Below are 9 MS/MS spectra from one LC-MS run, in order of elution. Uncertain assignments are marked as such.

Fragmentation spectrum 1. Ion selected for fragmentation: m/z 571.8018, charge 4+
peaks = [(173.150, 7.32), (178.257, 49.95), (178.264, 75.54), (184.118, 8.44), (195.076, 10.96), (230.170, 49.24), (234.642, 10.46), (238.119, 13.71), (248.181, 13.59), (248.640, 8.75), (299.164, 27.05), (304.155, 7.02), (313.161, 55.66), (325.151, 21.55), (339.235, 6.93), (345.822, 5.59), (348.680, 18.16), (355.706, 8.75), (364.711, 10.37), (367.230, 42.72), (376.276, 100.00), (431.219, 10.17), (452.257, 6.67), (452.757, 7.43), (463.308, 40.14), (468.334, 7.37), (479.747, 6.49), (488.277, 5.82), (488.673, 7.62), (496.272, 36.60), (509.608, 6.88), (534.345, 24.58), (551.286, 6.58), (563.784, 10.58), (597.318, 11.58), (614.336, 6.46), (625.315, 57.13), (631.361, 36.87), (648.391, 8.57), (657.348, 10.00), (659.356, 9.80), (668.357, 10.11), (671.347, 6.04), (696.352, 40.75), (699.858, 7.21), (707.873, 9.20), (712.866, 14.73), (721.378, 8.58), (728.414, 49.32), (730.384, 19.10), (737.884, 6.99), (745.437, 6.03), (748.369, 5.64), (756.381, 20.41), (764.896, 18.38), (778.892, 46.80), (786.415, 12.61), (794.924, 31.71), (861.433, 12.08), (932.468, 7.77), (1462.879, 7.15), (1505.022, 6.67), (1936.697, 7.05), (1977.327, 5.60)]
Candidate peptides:
- [+229.1629]-HEEAPGHRPTTNPN[-17.0265]ASK[+229.1629] - 75%
- none of these - 25%
Annotation: 184.118 is b1 2+ | 195.076 is int(PN[-17.0265]) | 230.170 is whole tag | 248.640 is b2 2+ | 304.155 is b3-H2O 2+ | 313.161 is b3 2+ | 339.235 is a1 | 348.680 is b4 2+ | 355.706 is y5-H2O 2+ | 364.711 is y5 2+ | 367.230 is b1 | 376.276 is y1 | 463.308 is y2 | 496.272 is b2 | 534.345 is y3 | 563.784 is b8-NH3 2+ | 597.318 is a3 | 614.336 is y4-NH3 | 625.315 is b3 | 631.361 is y4 | 668.357 is a4 | 671.347 is b10 2+ | 696.352 is b4 | 712.866 is b11-H2O 2+ | 728.414 is y5 | 737.884 is y12-NH3 2+ | 778.892 is b12 2+ | 786.415 is y13-NH3 2+ | 794.924 is y13 2+

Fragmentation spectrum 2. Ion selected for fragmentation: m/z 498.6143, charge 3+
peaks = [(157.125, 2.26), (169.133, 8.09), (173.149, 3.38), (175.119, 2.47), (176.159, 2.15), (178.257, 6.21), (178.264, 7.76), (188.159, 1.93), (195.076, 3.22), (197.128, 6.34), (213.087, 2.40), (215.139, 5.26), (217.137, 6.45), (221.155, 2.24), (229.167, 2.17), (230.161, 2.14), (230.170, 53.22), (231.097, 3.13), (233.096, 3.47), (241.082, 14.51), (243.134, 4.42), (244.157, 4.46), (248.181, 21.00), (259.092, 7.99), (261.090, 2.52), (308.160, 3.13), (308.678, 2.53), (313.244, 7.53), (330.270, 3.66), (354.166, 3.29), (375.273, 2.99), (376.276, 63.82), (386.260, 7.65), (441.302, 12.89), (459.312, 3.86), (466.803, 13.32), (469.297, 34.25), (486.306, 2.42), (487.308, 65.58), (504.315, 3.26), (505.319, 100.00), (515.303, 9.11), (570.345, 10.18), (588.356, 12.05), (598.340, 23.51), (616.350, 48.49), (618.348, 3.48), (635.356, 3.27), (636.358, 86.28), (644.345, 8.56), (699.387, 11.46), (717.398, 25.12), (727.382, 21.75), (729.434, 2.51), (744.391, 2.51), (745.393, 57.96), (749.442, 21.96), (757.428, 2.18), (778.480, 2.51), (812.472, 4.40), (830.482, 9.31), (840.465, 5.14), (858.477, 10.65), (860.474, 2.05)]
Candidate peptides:
- EK[+229.1629]EELMEK[+229.1629] - 99%
Modifications: a TMT 6/10/11-plex tag on K2 and a TMT 6/10/11-plex tag on K8
Chemical formula: C59[13C]8H114N12[15N]2O21S
Residues the ladder does not order: E1-K2
Annotation: 215.139 is int(EL-CO) | 230.170 is whole tag | 231.097 is int(EE-CO) | 233.096 is int(ME-CO) | 241.082 is int(EE-H2O) | 243.134 is int(EL) | 244.157 is b2 2+ | 259.092 is int(EE) | 261.090 is int(ME) | 308.678 is b3 2+ | 376.276 is y1 | 459.312 is a2 | 469.297 is b2-H2O | 487.308 is b2 | 505.319 is y2 | 588.356 is a3 | 598.340 is b3-H2O | 616.350 is b3 | 618.348 is y3-H2O | 636.358 is y3 | 717.398 is a4 | 727.382 is b4-H2O | 729.434 is int(K[+229.1629]EEL) | 745.393 is b4 | 749.442 is y4 | 830.482 is a5 | 840.465 is b5-H2O | 858.477 is b5 | 860.474 is y5-H2O

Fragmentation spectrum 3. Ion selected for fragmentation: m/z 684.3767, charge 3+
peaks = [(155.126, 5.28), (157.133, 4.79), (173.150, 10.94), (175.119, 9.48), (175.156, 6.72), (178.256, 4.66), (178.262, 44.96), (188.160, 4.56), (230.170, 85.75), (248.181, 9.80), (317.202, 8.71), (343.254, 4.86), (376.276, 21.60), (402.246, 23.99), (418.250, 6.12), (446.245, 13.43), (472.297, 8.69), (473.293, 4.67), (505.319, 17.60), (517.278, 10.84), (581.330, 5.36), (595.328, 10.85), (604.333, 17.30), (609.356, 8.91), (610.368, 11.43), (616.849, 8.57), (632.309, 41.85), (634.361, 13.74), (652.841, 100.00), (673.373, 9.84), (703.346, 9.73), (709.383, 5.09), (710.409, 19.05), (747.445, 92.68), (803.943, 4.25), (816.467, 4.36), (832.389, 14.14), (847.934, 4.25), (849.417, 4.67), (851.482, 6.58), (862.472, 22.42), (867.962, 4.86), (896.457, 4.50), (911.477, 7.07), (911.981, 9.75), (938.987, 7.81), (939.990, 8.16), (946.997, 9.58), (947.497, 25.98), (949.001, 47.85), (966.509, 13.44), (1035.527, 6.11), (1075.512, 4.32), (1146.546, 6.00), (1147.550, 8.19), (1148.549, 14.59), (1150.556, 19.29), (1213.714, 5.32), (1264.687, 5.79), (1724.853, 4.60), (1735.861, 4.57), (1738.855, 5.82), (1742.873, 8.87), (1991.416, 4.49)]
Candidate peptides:
- [+229.1629]-SEADAEK[+229.1629]N[+0.9840]LEEK[+229.1629] - 99%
Modifications: a TMT 6/10/11-plex tag on the N-terminus, a TMT 6/10/11-plex tag on K7, deamidation on N8 and a TMT 6/10/11-plex tag on K12
Chemical formula: C79[13C]12H150N17[15N]3O32
Residues the ladder does not order: none
Annotation: 230.170 is whole tag | 317.202 is b1 | 376.276 is y1 | 418.250 is a2 | 446.245 is b2 | 473.293 is int(K[+229.1629]N[+0.9840]) | 505.319 is y2 | 517.278 is b3 | 595.328 is b7 2+ | 610.368 is y6 2+ | 632.309 is b4 | 634.361 is y3 | 652.841 is b8 2+ | 673.373 is int(DAEK[+229.1629]) | 703.346 is b5 | 709.383 is b9 2+ | 710.409 is y8 2+ | 747.445 is y4 | 832.389 is b6 | 862.472 is y5 | 867.962 is y11 2+

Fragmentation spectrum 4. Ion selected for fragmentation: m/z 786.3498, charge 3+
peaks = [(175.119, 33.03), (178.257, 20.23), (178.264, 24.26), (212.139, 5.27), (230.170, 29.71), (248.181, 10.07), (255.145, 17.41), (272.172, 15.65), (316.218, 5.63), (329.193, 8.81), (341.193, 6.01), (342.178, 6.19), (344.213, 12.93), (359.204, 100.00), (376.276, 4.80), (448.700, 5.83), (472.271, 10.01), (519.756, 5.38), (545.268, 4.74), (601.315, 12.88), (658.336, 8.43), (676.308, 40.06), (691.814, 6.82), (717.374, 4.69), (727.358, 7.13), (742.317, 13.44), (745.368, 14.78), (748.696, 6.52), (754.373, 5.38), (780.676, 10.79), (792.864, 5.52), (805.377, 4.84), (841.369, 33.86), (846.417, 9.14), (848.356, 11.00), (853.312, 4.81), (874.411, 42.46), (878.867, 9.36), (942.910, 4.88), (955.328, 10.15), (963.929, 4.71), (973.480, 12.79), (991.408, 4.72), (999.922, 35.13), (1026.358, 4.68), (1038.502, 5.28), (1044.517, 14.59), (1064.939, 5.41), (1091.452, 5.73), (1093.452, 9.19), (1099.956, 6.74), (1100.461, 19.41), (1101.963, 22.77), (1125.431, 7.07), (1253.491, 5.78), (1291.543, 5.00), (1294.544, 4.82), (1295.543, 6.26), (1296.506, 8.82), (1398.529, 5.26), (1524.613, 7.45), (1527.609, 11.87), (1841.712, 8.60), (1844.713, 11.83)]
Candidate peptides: no confident match

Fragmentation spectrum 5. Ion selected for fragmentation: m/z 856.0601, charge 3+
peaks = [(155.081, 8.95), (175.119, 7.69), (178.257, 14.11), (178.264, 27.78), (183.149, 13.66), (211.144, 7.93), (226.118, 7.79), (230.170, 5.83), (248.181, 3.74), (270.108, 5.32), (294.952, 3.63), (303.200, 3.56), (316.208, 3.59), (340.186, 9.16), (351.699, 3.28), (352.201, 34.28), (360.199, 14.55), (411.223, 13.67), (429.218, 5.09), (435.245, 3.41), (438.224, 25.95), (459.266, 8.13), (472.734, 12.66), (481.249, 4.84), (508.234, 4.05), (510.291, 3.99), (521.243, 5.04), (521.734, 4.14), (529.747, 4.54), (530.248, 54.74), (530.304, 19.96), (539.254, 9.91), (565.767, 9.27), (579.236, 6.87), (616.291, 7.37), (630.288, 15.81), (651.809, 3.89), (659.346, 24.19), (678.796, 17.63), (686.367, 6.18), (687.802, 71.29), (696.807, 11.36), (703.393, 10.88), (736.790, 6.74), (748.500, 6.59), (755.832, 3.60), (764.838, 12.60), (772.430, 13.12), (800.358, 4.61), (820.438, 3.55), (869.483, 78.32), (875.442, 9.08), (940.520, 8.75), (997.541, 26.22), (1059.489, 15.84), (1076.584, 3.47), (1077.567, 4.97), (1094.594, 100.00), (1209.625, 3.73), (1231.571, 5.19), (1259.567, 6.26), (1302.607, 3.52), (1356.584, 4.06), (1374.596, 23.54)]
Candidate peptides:
- [+229.1629]-TRTDGDS[+79.9663]DAEDPGAPLEAVGAGR - 99%
Modifications: a TMT 6/10/11-plex tag on the N-terminus and phosphorylation on S7
Chemical formula: C98[13C]4H166N30[15N]O44P
Residues the ladder does not order: T1-D4, G5-D6, S7-D8, A9-E10, G20-G22
Annotation: 155.081 is int(PG) | 175.119 is y1 | 183.149 is int(PL-CO) | 211.144 is int(PL) | 226.118 is int(PGA) | 230.170 is whole tag | 270.108 is int(DPG) | 340.186 is int(PLE) | 352.201 is b4 2+ | 360.199 is y4 | 411.223 is int(APLE) | 429.218 is b6-H2O 2+ | 435.245 is y9 2+ | 438.224 is b6 2+ | 459.266 is y5 | 472.734 is b7-H3PO4 2+ | 510.291 is int(PLEAV) | 530.248 is b8-H3PO4 2+ | 530.304 is y6 | 565.767 is b9-H3PO4 2+ | 579.236 is b8 2+ | 630.288 is b10-H3PO4 2+ | 659.346 is y7 | 686.367 is b4-NH3 | 687.802 is b11-H3PO4 2+ | 703.393 is b4 | 736.790 is b11 2+ | 764.838 is b13-H3PO4 2+ | 772.430 is y8 | 800.358 is b14-H3PO4 2+ | 869.483 is y9 | 875.442 is b6 | 940.520 is y10 | 997.541 is y11 | 1059.489 is b8-H3PO4 | 1076.584 is y12-H2O | 1077.567 is y12-NH3 | 1094.594 is y12 | 1209.625 is y13 | 1259.567 is b10-H3PO4 | 1374.596 is b11-H3PO4

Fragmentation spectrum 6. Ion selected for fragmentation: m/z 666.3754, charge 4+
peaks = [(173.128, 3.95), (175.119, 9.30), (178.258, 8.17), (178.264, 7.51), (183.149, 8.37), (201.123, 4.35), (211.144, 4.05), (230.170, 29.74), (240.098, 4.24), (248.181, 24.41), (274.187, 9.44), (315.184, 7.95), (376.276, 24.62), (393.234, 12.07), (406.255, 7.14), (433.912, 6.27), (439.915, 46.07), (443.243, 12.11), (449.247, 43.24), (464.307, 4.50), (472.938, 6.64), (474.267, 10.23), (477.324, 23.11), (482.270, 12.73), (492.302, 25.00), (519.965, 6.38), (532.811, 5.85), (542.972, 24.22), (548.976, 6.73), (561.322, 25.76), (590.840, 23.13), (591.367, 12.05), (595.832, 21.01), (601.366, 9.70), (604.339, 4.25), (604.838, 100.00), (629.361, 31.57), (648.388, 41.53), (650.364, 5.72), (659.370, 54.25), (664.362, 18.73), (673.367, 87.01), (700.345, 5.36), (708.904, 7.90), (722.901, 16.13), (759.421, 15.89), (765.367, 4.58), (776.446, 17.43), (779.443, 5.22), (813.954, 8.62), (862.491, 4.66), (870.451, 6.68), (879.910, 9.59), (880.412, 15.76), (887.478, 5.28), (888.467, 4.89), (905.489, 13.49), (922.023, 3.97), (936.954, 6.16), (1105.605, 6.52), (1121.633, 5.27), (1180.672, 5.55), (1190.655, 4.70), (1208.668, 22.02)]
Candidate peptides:
- [+229.1629]-ARGSIFNSGSHVLSLEQGNTK[+229.1629] via the M+2 peak - 85%
- none of these - 15%
Modifications: a TMT 6/10/11-plex tag on the N-terminus and a TMT 6/10/11-plex tag on K21
Chemical formula: C109[13C]8H192N32[15N]2O36
Residues the ladder does not order: A1-S4, I5-L13, S14-L15
Annotation: 230.170 is whole tag | 376.276 is y1 | 477.324 is y2 | 591.367 is y3 | 601.366 is b4 | 648.388 is y4 | 759.421 is y5-NH3 | 776.446 is y5 | 887.478 is y6-H2O | 888.467 is y6-NH3 | 905.489 is y6 | 1105.605 is y8

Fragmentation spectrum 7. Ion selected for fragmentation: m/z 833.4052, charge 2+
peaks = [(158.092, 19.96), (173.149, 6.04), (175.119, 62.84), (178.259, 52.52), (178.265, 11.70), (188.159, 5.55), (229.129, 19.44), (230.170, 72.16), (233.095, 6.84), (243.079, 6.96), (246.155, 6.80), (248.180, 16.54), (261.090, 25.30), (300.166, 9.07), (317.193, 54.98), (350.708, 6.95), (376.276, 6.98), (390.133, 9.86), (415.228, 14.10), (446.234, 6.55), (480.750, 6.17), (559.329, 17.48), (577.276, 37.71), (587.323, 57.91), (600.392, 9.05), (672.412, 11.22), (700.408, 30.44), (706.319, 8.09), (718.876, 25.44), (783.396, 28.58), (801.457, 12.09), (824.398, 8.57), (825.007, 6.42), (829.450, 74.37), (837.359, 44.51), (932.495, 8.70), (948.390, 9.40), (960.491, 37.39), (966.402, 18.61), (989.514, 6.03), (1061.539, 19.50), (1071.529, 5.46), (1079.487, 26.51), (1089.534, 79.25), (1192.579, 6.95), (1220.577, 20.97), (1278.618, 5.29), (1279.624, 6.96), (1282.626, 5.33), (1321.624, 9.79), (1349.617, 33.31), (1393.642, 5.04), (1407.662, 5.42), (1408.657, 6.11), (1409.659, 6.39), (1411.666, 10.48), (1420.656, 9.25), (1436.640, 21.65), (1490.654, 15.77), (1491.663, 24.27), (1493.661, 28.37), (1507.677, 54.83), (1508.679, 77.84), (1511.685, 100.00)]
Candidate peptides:
- [+229.1629]-EK[+100.0160]LEMEMEAAR - 90%
Modifications: a TMT 6/10/11-plex tag on the N-terminus and succinylation on K2
Chemical formula: C66[13C]4H117N16[15N]O25S2
Residues the ladder does not order: E1-K2
Annotation: 158.092 is y1-NH3 | 175.119 is y1 | 229.129 is y2-NH3 | 230.170 is whole tag | 233.095 is int(EM-CO) | 243.079 is int(EM-H2O) | 246.155 is y2 | 261.090 is int(EM) | 300.166 is y3-NH3 | 317.193 is y3 | 390.133 is int(EME) | 446.234 is y4 | 480.750 is b5 2+ | 559.329 is a2 | 577.276 is y5 | 587.323 is b2 | 672.412 is a3 | 700.408 is b3 | 706.319 is y6 | 801.457 is a4 | 824.398 is precursor-H2O 2+ | 829.450 is b4 | 837.359 is y7 | 932.495 is a5 | 948.390 is y8-H2O | 960.491 is b5 | 966.402 is y8 | 1061.539 is a6 | 1071.529 is b6-H2O | 1079.487 is y9 | 1089.534 is b6 | 1192.579 is a7 | 1220.577 is b7 | 1321.624 is a8 | 1349.617 is b8 | 1420.656 is b9

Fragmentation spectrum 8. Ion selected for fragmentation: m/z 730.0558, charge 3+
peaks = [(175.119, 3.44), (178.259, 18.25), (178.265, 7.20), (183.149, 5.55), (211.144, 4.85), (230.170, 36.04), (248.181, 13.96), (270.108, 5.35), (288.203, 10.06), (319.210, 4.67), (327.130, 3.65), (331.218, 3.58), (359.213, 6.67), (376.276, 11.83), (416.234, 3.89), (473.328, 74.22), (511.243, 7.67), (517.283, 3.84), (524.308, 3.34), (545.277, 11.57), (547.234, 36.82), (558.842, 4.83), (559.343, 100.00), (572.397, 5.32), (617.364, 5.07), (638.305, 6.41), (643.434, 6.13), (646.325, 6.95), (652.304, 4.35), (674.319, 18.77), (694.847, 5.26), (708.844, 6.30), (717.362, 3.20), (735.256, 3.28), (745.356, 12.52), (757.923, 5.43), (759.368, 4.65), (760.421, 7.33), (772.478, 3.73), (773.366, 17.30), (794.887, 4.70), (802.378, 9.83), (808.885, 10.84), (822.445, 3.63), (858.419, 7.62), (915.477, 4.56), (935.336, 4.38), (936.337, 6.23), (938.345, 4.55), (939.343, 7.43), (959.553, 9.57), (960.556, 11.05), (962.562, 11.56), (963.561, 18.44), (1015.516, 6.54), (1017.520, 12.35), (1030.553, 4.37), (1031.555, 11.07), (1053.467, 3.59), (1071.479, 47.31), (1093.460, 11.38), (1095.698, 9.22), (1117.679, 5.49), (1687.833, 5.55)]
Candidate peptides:
- [+229.1629]-EGEEAGPGDPLLEAVPK[+229.1629], carrying a sodium ion in place of a proton (+21.982 Da) at an undetermined site - 90%
Annotation: 230.170 is whole tag | 331.218 is a1 | 359.213 is b1 | 376.276 is y1 | 416.234 is b2 | 473.328 is y2 | 517.283 is a3 | 524.308 is int(PLLEA) | 545.277 is b3 | 572.397 is y3 | 643.434 is y4 | 646.325 is a4 | 674.319 is b4 | 717.362 is a5 | 745.356 is b5 | 757.923 is y13 2+ | 772.478 is y5 | 802.378 is b6 | 822.445 is y14 2+ | 915.477 is y16 2+ | 1093.460 is b9 | 1095.698 is y8

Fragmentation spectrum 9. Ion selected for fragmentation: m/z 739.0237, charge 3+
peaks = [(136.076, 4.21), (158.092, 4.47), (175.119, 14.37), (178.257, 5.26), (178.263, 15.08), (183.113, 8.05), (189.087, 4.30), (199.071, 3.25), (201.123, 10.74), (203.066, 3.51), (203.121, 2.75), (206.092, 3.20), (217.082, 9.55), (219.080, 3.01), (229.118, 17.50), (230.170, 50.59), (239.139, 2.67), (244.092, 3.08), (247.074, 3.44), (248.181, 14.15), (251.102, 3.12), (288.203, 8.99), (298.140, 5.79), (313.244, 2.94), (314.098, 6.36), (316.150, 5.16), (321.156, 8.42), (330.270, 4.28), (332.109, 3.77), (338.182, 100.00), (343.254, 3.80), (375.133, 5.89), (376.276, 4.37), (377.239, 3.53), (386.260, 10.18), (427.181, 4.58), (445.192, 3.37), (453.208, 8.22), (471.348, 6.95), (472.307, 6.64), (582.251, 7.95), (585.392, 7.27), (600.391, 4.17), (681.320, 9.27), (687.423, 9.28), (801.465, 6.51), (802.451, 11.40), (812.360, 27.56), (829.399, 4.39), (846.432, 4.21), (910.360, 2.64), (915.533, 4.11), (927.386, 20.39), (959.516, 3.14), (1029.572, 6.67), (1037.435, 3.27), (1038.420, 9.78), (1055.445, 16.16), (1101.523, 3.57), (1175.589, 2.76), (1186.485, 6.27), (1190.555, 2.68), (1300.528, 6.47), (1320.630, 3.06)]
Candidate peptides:
- LDSELK[+229.1629]NMQDMVEDYR - 99%
Modifications: a TMT 6/10/11-plex tag on K6
Chemical formula: C90[13C]4H152N23[15N]O33S2
Taxon: Homo sapiens
Residues the ladder does not order: L1-D2
Annotation: 136.076 is imm Y | 158.092 is y1-NH3 | 175.119 is y1 | 189.087 is int(SE-CO) | 199.071 is int(SE-H2O) | 201.123 is a2 | 203.066 is int(DS) | 217.082 is int(SE) | 219.080 is int(DM-CO) | 229.118 is b2 | 230.170 is whole tag | 244.092 is int(QD) | 247.074 is int(DM) | 298.140 is b3-H2O | 314.098 is int(DSE-H2O) | 316.150 is b3 | 321.156 is y2-NH3 | 332.109 is int(DSE) | 338.182 is y2 | 375.133 is int(MQD) | 427.181 is b4-H2O | 445.192 is b4 | 453.208 is y3 | 471.348 is int(LK[+229.1629]) | 472.307 is int(K[+229.1629]N) | 582.251 is y4 | 585.392 is int(LK[+229.1629]N) | 600.391 is int(ELK[+229.1629]) | 681.320 is y5 | 687.423 is int(SELK[+229.1629]) | 812.360 is y6 | 829.399 is y11 2+ | 910.360 is y7-NH3 | 915.533 is b6 | 927.386 is y7 | 1029.572 is b7 | 1037.435 is y8-H2O | 1038.420 is y8-NH3 | 1055.445 is y8 | 1186.485 is y9 | 1300.528 is y10

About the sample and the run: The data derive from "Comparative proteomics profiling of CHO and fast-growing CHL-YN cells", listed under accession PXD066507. Origin (species): Cricetulus griseus. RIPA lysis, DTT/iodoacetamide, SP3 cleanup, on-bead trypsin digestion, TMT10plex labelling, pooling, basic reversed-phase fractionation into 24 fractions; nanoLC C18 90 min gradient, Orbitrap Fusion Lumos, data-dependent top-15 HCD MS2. Conditions of this sample: tmt channels: CHO-K1-IgG cells, CHL-YN-IgG cells, lung tissue (triplicates); fraction: 23. Proteolysis: trypsin. Run on Orbitrap Fusion Lumos, fragmented with HCD.